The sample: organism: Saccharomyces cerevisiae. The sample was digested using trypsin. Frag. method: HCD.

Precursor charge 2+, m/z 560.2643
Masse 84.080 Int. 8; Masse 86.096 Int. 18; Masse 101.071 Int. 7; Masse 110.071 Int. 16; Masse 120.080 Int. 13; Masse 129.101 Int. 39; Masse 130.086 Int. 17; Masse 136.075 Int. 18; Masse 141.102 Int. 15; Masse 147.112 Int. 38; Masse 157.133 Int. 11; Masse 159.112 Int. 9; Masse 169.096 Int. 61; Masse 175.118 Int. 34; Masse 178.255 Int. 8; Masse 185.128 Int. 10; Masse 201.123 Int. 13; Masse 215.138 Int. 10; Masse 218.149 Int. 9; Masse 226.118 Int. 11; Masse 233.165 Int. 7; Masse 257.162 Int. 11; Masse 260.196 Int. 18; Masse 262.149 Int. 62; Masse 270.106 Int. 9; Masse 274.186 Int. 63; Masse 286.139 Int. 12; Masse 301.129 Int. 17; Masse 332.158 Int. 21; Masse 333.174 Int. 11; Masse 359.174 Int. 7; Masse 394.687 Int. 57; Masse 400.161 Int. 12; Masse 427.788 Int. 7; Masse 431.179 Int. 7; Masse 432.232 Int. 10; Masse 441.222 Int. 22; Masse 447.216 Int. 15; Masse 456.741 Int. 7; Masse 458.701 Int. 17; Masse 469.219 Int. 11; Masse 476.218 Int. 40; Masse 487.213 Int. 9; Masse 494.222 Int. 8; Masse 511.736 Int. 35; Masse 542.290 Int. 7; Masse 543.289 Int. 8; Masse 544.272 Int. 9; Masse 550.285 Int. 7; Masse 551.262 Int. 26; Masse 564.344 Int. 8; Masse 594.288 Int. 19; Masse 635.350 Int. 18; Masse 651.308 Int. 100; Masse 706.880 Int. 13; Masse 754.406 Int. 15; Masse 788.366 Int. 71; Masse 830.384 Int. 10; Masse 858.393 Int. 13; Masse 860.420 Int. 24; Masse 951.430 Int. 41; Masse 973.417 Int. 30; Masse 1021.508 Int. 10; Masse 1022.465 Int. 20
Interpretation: PAYHGFGGADK
Assignment confidence: very strong
Also possible: -
Modifications: none; Molecular formula: C51H70N14O15; Intensity explained: 60%; Backbone bonds with an ion: 9 of 10; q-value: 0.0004; Measured neutral mass: 1118.514 Da; Cleavage: one end was not made by the enzyme; Residues the ladder does not order: none
Fragment ions: 147.112 = y1 +K, 333.174 = y3 +AD, 447.216 = y5 +GG, 594.288 = y6 +F, 651.308 = y7 +G, 788.366 = y8 +H, 394.687 = y8(2+), 951.430 = y9 +Y, 476.218 = y9(2+), 1022.465 = y10 +A, 511.736 = y10(2+), 169.096 = b2 +PA, 332.158 = b3 +Y, 469.219 = b4 +H, 858.393 = b9, 973.417 = b10 +D, 487.213 = b10(2+), 129.101 = y1-18, 130.086 = y1-17, 141.102 = a2, 441.222 = a4, 551.262 = precursor-18(2+), 301.129 = int(YH), 84.080 = imm(K-17), 110.071 = imm(H), 120.080 = imm(F), 136.075 = imm(Y)